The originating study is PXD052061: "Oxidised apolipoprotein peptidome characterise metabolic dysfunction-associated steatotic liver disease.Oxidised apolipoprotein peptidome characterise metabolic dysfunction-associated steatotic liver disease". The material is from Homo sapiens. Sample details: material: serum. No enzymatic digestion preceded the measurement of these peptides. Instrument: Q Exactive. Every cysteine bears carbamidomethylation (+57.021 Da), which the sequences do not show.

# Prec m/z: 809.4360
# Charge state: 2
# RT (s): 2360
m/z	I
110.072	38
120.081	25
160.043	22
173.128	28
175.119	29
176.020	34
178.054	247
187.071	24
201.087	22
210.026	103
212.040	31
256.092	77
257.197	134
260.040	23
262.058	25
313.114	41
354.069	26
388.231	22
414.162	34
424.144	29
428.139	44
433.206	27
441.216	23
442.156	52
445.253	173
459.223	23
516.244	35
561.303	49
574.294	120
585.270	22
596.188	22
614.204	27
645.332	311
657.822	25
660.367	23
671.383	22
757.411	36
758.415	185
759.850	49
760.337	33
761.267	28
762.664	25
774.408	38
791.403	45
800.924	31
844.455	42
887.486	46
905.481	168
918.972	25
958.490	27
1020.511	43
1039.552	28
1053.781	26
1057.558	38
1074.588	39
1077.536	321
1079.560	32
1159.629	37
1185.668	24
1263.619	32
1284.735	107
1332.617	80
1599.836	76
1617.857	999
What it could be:
1) (-17.03)-QFSLGSKINVKVGGNS (probable)
Modified residues: cyclisation to pyroglutamate on the N-terminus; Elemental formula: C71H116N20O23; Matched intensity: 36%; Cleavages seen: 9 of 15; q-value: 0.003
Peak identities:
433.206: y5
561.303: y6
660.367: y7
774.408: y8
887.486: y9
1159.629: y12
459.223: b4
516.244: b5
844.455: b8
958.490: b9
1057.558: b10
1185.668: b11
1284.735: b12
671.383: b13(2+)
441.216: b4-18
585.270: b6-18
1039.552: b10-18
800.924: precursor-17(2+)
1617.857: precursor
120.081: imm. F